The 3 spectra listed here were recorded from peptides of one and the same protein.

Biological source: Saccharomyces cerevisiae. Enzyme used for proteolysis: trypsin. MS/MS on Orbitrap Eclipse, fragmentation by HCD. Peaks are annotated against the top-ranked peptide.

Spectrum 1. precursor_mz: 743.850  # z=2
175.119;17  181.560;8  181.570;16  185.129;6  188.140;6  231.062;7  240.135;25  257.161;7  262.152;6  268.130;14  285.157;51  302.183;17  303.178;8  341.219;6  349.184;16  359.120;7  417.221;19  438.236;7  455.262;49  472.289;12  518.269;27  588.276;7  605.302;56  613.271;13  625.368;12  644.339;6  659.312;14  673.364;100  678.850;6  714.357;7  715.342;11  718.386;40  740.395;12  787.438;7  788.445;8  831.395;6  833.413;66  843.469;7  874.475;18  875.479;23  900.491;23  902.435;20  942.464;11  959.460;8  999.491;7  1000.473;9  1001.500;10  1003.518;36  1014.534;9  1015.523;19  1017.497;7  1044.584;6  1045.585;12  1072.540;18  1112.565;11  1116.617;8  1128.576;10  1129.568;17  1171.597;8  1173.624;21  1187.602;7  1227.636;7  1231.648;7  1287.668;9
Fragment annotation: 175.12 = y1 | 262.15 = y2 | 349.18 = y3 | 673.36 = y6 | 843.47 = y7 | 900.49 = y8 | 1014.53 = y9 | 1128.58 = y10 | 231.06 = b2 | 359.12 = b3 | 613.27 = b11 2+
Ranking:
#1 DDQNNGK[+42.0106]PNLSSR (near certain)

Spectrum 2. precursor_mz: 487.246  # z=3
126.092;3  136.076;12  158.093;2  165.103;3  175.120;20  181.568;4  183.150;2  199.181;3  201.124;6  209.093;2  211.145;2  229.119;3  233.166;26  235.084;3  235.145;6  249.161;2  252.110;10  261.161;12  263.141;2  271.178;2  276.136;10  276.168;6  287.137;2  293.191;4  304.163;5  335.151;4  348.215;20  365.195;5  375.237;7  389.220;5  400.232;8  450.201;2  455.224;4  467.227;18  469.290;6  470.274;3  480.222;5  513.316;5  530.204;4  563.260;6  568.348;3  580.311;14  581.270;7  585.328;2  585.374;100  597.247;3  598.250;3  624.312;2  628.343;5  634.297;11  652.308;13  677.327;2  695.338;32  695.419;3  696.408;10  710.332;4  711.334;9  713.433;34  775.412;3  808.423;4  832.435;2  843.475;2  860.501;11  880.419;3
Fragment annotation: 175.12 = y1 | 304.16 = y2 | 467.23 = y3 | 580.31 = y4 | 695.34 = y5 | 808.42 = y6 | 252.11 = b2 | 365.20 = b3 | 480.22 = b4 | 581.27 = b5 | 652.31 = b6 | 880.42 = b8 | 158.09 = y1-NH3 | 287.14 = y2-NH3 | 450.20 = y3-NH3 | 677.33 = y5-H2O | 235.08 = b2-NH3 | 563.26 = b5-H2O | 634.30 = b6-H2O | 624.31 = a6 | 136.08 = Y immonium
Ranking:
#1 NHLDTAIDLYER (near certain)

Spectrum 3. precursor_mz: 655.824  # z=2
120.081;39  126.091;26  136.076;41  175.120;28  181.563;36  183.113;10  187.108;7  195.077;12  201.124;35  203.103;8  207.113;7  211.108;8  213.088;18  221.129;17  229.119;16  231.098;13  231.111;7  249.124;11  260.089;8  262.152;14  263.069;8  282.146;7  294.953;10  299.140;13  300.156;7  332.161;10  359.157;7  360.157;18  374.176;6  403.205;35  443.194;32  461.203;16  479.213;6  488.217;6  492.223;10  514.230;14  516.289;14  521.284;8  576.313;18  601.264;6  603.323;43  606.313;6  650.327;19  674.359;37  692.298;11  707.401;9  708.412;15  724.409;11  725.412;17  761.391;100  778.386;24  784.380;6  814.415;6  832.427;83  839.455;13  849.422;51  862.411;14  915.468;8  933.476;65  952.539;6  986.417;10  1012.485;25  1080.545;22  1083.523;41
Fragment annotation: 175.12 = y1 | 403.21 = y4 | 516.29 = y5 | 603.32 = y6 | 674.36 = y7 | 761.39 = y8 | 832.43 = y9 | 933.48 = y10 | 1080.55 = y11 | 231.10 = b2 | 479.21 = b4 | 814.42 = y9-H2O | 915.47 = y10-H2O | 213.09 = b2-H2O | 360.16 = b3-H2O | 461.20 = b4-H2O | 203.10 = a2 | 183.11 = internal SL-H2O | 201.12 = internal SL | 221.13 = internal TF-CO | 231.11 = internal TF-H2O | 249.12 = internal TF | 120.08 = F immonium
Ranking:
#1 ETFTASASLGGNR (near certain)
Likely interfering peptide: EVAYAQEQFAR, 2+, precursor 656.32. Ions: 229.12 = b2 | 300.16 = b3 | 521.28 = y4 | 650.33 = y5 | 778.39 = y6 | 849.42 = y7 | 1012.49 = y8 | 1083.52 = y9

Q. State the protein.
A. Nucleoporin NUP157 (NUP157, P40064).

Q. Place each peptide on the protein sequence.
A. ETFTASASLGGNR (15-27), DDQNNGKPNLSSR (34-46), NHLDTAIDLYER (926-937).

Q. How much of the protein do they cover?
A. Coverage = 38/1391 residues = 3%.